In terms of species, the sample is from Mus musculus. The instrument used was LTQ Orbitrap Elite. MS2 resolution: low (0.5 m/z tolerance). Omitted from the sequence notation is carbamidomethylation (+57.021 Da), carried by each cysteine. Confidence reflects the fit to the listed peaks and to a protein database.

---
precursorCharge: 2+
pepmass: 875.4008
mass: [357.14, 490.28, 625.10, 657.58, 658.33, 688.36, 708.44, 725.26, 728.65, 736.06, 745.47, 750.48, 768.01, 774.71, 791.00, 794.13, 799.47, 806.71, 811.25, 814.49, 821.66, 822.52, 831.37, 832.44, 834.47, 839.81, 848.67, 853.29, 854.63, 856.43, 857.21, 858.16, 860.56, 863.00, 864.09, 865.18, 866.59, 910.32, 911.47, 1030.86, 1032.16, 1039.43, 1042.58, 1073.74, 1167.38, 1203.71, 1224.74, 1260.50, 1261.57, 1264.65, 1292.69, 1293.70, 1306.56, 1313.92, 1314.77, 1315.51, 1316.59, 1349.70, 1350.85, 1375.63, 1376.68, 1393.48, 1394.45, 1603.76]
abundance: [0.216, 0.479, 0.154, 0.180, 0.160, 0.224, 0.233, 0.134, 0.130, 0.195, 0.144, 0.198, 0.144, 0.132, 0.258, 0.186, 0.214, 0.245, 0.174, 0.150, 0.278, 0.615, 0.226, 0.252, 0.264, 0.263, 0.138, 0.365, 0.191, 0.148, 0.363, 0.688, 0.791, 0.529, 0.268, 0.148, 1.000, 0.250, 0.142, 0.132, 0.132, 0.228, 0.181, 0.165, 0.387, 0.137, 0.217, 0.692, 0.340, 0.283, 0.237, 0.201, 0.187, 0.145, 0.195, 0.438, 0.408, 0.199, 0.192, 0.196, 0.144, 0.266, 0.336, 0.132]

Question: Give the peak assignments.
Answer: 866.59 [p-H2O++], 1260.50 [y11], 490.28 [b4], 1261.57 [y11 isotope], 1393.48 [b12], 1292.69 [b11], 708.44 [y6], 688.36 [y12++ or b12-H2O++], 357.14 [y3 or b3-H2O], 1293.70 [b11 isotope], 1375.63 [y12], 1042.58 [b9], 811.25 [b7], 1376.68 [y12 isotope], 1203.71 [y10], 1603.76 [b14]

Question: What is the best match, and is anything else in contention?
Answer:
1. SRMDGTYACSYTPLK | 0.99